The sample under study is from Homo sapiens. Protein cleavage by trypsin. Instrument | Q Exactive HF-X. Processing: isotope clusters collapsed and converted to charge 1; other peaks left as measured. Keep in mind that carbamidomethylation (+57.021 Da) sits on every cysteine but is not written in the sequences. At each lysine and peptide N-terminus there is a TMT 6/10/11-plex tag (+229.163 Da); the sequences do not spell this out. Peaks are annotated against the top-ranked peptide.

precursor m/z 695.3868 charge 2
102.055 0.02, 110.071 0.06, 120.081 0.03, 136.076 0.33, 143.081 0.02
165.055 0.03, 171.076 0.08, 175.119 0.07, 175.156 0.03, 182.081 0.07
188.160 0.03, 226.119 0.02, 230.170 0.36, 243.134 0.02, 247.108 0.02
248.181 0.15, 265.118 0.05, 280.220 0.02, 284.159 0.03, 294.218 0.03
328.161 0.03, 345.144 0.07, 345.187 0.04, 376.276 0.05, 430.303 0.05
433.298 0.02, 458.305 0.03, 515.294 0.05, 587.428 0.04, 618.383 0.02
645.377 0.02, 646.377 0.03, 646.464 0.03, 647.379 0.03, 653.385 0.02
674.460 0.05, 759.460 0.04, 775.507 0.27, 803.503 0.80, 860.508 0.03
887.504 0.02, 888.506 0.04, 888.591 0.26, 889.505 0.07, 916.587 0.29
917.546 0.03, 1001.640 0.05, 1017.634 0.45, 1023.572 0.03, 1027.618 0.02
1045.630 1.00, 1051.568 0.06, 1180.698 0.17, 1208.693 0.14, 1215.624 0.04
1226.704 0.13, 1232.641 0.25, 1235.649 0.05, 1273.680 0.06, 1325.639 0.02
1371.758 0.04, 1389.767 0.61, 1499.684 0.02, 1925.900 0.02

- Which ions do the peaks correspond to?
  y1 (182.081); y2 (345.144); b1 (587.428); b2 (674.460); b3 (803.503); b4 (916.587); b5 (1045.630); b6 (1208.693); b5-H2O (1027.618); a2 (646.464); a3 (775.507); a4 (888.591); a5 (1017.634); a6 (1180.698); parent (1389.767); EI internal (243.134); immonium E (102.055); immonium Y (136.076); whole tag (230.170)

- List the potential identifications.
  KSEIEYY (prob. 98%)

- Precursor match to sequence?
  The expected m/z is 695.3869, making the error -0.2 ppm.